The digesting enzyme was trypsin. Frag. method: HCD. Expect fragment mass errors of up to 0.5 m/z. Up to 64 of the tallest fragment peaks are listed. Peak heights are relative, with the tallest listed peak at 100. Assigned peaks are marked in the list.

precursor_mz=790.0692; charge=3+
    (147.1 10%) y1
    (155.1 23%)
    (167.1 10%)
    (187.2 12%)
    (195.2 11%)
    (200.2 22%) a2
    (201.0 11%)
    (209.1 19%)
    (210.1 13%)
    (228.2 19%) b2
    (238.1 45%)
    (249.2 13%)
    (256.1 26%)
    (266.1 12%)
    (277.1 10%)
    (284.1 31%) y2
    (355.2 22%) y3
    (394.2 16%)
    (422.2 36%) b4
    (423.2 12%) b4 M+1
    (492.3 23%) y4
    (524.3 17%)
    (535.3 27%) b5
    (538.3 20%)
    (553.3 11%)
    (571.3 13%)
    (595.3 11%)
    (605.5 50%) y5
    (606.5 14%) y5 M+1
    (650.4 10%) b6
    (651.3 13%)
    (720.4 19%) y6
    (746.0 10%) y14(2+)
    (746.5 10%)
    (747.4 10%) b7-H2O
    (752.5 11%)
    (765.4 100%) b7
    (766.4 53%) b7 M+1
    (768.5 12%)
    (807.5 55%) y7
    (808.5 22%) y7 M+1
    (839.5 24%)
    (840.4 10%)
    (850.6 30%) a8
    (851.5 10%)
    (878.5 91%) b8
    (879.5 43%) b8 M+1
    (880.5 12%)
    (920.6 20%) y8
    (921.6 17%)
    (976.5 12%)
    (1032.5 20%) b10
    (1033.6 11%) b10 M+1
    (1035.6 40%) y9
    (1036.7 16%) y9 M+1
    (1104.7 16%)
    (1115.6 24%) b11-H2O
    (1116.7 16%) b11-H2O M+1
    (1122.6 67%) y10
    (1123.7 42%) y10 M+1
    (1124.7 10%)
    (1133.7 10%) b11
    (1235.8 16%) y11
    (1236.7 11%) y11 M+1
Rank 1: (cam)-AVGHLDDLPGTLSDLSDLHAHK
Estimated probability: 60%
Also possible: AVGH(cam)LDDLPGTLSDLSDLHAHK (15%); anything else (25%)